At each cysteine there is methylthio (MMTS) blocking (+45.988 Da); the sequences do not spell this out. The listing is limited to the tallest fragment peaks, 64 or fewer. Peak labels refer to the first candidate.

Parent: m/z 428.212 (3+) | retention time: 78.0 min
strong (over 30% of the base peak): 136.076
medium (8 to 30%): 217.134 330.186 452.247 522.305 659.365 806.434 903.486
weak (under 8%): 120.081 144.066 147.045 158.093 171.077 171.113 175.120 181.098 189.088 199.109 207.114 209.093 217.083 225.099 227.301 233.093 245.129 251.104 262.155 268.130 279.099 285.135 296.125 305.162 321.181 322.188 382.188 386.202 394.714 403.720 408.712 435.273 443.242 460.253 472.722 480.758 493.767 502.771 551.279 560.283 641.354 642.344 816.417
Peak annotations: 175.120 (y1); 322.188 (y2); 435.273 (y3); 522.305 (y4); 659.365 (y5); 330.186 (y5 2+); 806.434 (y6); 403.720 (y6 2+); 903.486 (y7); 452.247 (y7 2+); 502.771 (y8 2+); 560.283 (y9 2+); 279.099 (b2); 158.093 (y1-NH3); 305.162 (y2-NH3); 641.354 (y5-H2O); 642.344 (y5-NH3); 321.181 (y5-H2O 2+); 394.714 (y6-H2O 2+); 443.242 (y7-H2O 2+); 493.767 (y8-H2O 2+); 551.279 (y9-H2O 2+); 251.104 (a2); 171.113 (internal-TP-CO); 181.098 (internal-TP-H2O); 189.088 (internal-DT-CO); 199.109 (internal-TP); 217.083 (internal-DT); 217.134 (internal-PF-CO); 225.099 (internal-HS); 245.129 (internal-PF); 285.135 (internal-FH); 382.188 (internal-PFH); 120.081 (imm F); 136.076 (imm Y)
Proposed sequence: YDTPFHSLFR
Est. probability: 99%
Next best: -
Cleavages seen: 9 of 9
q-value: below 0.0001
Neutral mass: 1281.614 Da
Order not shown by the fragments: none

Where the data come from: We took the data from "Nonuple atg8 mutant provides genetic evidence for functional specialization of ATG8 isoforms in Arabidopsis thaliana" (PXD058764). The sample comes from Arabidopsis thaliana. Experimental condition: strain: Col-0; material: seedlings, 7-day-old; extract: streptavidin pull-down of biotinylated proteins, on-bead trypsin digest. Protease used: trypsin. Note that the data were acquired on Orbitrap Exploris 480 with HCD fragmentation.